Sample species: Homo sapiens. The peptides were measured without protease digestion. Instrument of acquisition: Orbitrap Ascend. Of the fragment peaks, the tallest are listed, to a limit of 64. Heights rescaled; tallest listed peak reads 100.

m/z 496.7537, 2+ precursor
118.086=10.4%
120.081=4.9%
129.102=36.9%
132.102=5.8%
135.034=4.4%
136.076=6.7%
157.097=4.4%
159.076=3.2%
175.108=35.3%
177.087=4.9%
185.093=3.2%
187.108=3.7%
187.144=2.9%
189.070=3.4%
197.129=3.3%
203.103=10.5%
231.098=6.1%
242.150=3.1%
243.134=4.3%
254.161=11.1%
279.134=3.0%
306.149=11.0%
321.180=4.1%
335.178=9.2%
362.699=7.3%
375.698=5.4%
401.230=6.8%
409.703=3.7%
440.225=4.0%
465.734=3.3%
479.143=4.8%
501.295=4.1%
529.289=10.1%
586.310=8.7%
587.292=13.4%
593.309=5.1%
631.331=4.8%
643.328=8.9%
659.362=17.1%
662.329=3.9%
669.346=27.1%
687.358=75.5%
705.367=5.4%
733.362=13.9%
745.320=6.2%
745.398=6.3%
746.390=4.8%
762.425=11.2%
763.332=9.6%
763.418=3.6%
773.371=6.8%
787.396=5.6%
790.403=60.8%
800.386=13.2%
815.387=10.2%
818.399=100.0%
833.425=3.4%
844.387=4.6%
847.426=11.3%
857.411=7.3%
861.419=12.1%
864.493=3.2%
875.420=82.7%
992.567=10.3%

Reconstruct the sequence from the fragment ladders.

The precursor's neutral mass is 991.493 Da, given m/z 496.7537 and charge 2+.

We read the y series from the C-terminus, starting from water plus a proton (19.018):
y1 118.086: +99.068 = V
y2 175.108: +57.022 = G
y3 306.149: +131.041 = M
From: last y ion; to: whole peptide (MH+); difference: 686.35 = a stretch that the mass alone does not identify

b ladder from the N-terminus, baseline proton = 1.007:
b2 254.161: +253.154 = possibly P + R (order not shown)
b3 401.230: +147.069 = F
b4 529.289: +128.059 = Q
b5 586.310: +57.021 = G
b6 687.358: +101.048 = T
b7 818.399: +131.041 = M
b8 875.420: +57.021 = G
Subtract the last b ion from the whole peptide (MH+, less water): 99.07 = V

Reading, N- to C-terminus: (253.154 Da)FQGTMGV (unresolved stretches are given as masses).

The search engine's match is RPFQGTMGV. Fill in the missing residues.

The gap of 253.154 is RP, calculated 253.154.
Its calculated mass is 991.491 Da, and the precursor gives 991.493.

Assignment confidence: confident, 99%
Assignments: 118.09 y1, 120.08 imm. F, 157.10 y2-18, 159.08 GT internal, 175.11 y2, 189.07 MG internal, 254.16 b2, 306.15 y3, 335.18 b6-18(2+), 401.23 b3, 409.70 b7(2+), 501.30 a4, 529.29 b4, 586.31 b5, 659.36 a6, 669.35 b6-18, 687.36 b6, 790.40 a7, 800.39 b7-18, 818.40 b7, 847.43 a8, 857.41 b8-18, 875.42 b8